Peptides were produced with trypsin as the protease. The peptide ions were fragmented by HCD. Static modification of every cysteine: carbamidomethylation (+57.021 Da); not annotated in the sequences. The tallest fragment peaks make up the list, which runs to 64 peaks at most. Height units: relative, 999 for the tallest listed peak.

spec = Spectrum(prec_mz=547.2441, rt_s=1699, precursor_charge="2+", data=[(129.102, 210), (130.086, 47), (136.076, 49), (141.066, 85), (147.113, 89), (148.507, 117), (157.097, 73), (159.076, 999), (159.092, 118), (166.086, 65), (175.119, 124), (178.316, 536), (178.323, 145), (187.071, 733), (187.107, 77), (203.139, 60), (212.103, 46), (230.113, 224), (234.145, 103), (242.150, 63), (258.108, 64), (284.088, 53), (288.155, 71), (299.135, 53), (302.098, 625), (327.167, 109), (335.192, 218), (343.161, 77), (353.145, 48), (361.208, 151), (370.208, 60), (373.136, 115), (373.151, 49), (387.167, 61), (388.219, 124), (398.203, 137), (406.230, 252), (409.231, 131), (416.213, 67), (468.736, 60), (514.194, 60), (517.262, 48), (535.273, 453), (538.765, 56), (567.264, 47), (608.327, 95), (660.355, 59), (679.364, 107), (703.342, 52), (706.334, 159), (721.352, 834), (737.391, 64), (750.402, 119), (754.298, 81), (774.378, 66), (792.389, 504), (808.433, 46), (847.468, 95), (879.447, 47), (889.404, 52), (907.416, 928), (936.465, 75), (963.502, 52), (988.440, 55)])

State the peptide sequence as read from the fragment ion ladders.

The neutral mass calculated from the precursor m/z 547.2441 and charge 2+ is 1092.474 Da.

y series, read from the C-terminus, beginning at water plus a proton (19.018):
y1 147.113: +128.095 = K
y2 234.145: +87.032 = S
y3 335.192: +101.047 = T
y4 406.230: +71.038 = A
y5 535.273: +129.043 = E
y6 721.352: +186.079 = W
y7 792.389: +71.037 = A
y8 907.416: +115.027 = D
Delta mass, final y ion to intact peptide (MH+): 186.06 = a gap consistent with W, or A + D, or E + G

b series | from N-terminus | start H+ (1.007):
b ion 187.071: +186.064 = a gap consistent with W, or A + D, or E + G
b ion 302.098: +115.027 = D
b ion 373.136: +71.038 = A

Sequence with mass gaps: {186.064}DAWEATSK.

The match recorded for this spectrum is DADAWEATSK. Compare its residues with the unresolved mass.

The gap of 186.064 is DA, calculated 186.064.
Total: 1092.472 Da calculated, 1092.474 Da from the precursor.

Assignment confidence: near certain, 99%
Assigned peaks:
| m/z | ion |
|---|---|
| 147.113 | y(1) |
| 234.145 | y(2) |
| 335.192 | y(3) |
| 406.230 | y(4) |
| 535.273 | y(5) |
| 721.352 | y(6) |
| 792.389 | y(7) |
| 907.416 | y(8) |
| 187.071 | b(2) |
| 302.098 | b(3) |
| 373.136 | b(4) |
| 129.102 | y(1)-H2O |
| 130.086 | y(1)-NH3 |
| 388.219 | y(4)-H2O |
| 517.262 | y(5)-H2O |
| 703.342 | y(6)-H2O |
| 774.378 | y(7)-H2O |
| 889.404 | y(8)-H2O |
| 284.088 | b(3)-H2O |
| 159.076 | a(2) |
| 258.108 | ADA internal |
| 373.151 | DAW internal |
| 387.167 | AWE internal |
| 159.092 | imm(W) |